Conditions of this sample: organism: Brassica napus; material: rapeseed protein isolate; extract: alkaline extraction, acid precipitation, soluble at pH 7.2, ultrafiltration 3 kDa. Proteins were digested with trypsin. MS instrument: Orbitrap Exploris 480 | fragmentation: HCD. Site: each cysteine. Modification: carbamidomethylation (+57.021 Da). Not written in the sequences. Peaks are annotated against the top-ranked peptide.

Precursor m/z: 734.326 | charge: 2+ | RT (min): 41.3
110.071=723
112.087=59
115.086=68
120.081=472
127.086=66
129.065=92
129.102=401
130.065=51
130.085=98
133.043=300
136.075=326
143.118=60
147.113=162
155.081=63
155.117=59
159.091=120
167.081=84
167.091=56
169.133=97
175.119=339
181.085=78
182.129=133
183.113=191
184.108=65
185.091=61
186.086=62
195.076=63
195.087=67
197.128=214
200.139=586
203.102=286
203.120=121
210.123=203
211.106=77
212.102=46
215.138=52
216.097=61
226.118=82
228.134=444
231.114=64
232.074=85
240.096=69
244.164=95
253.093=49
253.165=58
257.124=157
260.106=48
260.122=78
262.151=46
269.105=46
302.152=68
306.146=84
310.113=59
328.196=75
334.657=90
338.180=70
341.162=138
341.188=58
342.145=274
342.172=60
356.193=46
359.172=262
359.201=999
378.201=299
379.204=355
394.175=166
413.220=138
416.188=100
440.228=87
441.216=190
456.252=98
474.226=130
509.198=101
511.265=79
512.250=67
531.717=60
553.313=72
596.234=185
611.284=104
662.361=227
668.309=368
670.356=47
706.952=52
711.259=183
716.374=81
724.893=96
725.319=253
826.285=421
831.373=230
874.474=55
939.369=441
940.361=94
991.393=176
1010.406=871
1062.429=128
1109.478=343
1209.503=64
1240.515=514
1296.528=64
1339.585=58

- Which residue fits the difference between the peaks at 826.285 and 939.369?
  Subtraction gives 113.084, which matches the residue mass of leucine or isoleucine (L/I) (113.084).

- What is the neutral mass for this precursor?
  By the relation M = (m/z − 1.00728) × 2, M is 1466.637 Da.

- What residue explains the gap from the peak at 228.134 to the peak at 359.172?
  Gap of 131.038 observed, consistent with residue mass 131.040 for methionine (M).

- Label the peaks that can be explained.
  129.10 y1-18; 130.09 y1-17; 133.04 immonium C(cam); 147.11 y1; 200.14 a2; 210.12 b2-18; 211.11 b2-17; 228.13 b2; 302.15 int. MVA; 341.16 b3-18; 342.15 b3-17; 359.17 b3; 394.18 y3; 440.23 b4-18; 441.22 b4-17; 509.20 y4; 511.27 b5-18; 512.25 b5-17; 596.23 y5; 711.26 y6; 725.32 prec-18(2+); 826.29 y7; 939.37 y8; 1010.41 y9; 1109.48 y10; 1240.52 y11; 1339.59 y12

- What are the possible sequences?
  QVMVAIDDSDCSK (confidence 99%)

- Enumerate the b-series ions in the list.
  b2 and b3.

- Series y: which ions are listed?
  y1, y3, y4, y5, y6, y7, y8, y9, y10, y11 and y12.

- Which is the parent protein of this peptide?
  (rape) hypothetical protein (DARMORV10_A07P34710.1, A0A816Z2C7, Brassica napus), residues 10 to 22; number of other genes with the same peptide: 1.